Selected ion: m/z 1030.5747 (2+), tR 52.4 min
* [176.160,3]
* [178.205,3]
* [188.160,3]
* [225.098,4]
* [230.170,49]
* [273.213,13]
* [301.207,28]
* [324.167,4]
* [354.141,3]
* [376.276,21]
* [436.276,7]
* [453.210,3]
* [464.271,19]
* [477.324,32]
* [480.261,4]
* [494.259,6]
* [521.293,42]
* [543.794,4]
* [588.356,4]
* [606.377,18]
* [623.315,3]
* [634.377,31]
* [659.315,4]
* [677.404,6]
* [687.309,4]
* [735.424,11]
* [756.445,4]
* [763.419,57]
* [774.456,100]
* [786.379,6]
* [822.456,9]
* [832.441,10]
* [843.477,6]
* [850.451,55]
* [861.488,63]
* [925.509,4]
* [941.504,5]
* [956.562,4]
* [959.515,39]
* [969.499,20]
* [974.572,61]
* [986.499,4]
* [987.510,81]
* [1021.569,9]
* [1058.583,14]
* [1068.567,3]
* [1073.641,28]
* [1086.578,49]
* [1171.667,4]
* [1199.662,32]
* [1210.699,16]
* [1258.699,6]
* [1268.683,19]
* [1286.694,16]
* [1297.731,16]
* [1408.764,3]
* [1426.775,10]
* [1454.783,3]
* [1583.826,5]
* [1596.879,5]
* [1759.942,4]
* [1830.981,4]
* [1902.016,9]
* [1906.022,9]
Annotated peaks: 225.098 SH internal, 230.170 cleaved tag, 273.213 a1, 301.207 b1, 324.167 SHV internal, 354.141 ESH internal, 376.276 y1, 436.276 a2, 453.210 ESHV internal, 464.271 b2, 477.324 y2, 494.259 b7(2+), 521.293 b3, 543.794 b8(2+), 588.356 y3-H2O, 634.377 b4, 677.404 y4, 735.424 a5, 756.445 y5-H2O, 763.419 b5, 774.456 y5, 822.456 a6, 832.441 b6-H2O, 843.477 y6-H2O, 850.451 b6, 861.488 y6, 956.562 y7-H2O, 959.515 a7, 969.499 b7-H2O, 974.572 y7, 987.510 b7, 1021.569 precursor-H2O(2+), 1058.583 a8, 1068.567 b8-H2O, 1073.641 y8, 1086.578 b8, 1171.667 a9, 1199.662 b9, 1210.699 y9, 1258.699 a10, 1268.683 b10-H2O, 1286.694 b10, 1297.731 y10, 1408.764 y11-H2O, 1426.775 y11, 1454.783 b12, 1583.826 b13, 1596.879 y13, 1759.942 y14
Proposed peptides:
1. (+229.16)-AYGIESHVLSPAETK(+229.16): 99%
Formula: C87[13C]8H152N20[15N]2O28
Theoretical neutral mass: 2059.1356 Da
Precursor mass error: -0.3 ppm
Intensity explained: 93%
Bond coverage: 14 of 14
Organism: Mus musculus
Precursor neutral mass: 2059.135 Da
Residues the ladder does not order: none

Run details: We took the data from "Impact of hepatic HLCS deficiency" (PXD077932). Species of origin: Mus musculus. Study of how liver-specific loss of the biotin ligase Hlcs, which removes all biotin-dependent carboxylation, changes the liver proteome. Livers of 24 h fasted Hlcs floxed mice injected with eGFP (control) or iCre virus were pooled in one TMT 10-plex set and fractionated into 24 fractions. Conditions of this sample: run type: fraction series; material: liver; genotype: Hlcs floxed; time: 24 h fasted; tmt mix: eGFP-injected control and iCre-injected Hlcs liver knockout; fraction: 3. The proteins had been digested by trypsin. Which instrument and fragmentation? Orbitrap Fusion Lumos and HCD.